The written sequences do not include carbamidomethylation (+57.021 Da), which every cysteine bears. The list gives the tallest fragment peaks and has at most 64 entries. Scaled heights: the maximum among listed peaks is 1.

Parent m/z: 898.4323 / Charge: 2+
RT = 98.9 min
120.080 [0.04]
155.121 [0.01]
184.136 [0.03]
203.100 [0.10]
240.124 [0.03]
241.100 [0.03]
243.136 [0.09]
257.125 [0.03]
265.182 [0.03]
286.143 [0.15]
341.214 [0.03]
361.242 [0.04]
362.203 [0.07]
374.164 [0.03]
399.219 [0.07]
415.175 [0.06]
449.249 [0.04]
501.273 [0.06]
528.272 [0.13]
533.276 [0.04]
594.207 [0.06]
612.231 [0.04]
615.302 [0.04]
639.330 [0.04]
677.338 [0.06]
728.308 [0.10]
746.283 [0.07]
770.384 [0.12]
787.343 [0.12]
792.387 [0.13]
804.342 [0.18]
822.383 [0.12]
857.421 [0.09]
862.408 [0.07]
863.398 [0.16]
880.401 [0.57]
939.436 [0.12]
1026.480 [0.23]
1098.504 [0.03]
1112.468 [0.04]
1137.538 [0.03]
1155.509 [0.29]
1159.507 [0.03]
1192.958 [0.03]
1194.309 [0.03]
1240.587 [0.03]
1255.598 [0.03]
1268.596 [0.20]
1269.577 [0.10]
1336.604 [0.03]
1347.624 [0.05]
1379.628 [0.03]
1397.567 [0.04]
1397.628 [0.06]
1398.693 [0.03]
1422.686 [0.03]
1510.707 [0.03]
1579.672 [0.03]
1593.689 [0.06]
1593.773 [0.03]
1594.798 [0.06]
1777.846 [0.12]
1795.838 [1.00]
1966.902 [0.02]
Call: DGILELESFDVESGSAK
Probability: 0.99
Molecular formula: C77H122N18O31
Mass error: -1.3 ppm
Explained intensity: 49%
Bonds covered: 10 of 16
Marked peaks: {"1795.838": "p", "1155.509": "y11", "1026.480": "y10", "1268.596": "y12", "286.143": "b3", "528.272": "b5", "792.387": "y8", "770.384": "b7", "939.436": "y9", "857.421": "b8", "399.219": "b4", "362.203": "y4", "677.338": "y7", "1397.628": "y13", "1347.624": "b12", "120.080": "imm(F)", "1379.628": "y13-H2O", "1510.707": "y14"}

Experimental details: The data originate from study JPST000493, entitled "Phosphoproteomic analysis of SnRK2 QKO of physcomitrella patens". Experimental condition: organism: Physcomitrella patens. The digest was prepared with trypsin. Data were collected on TripleTOF 5600.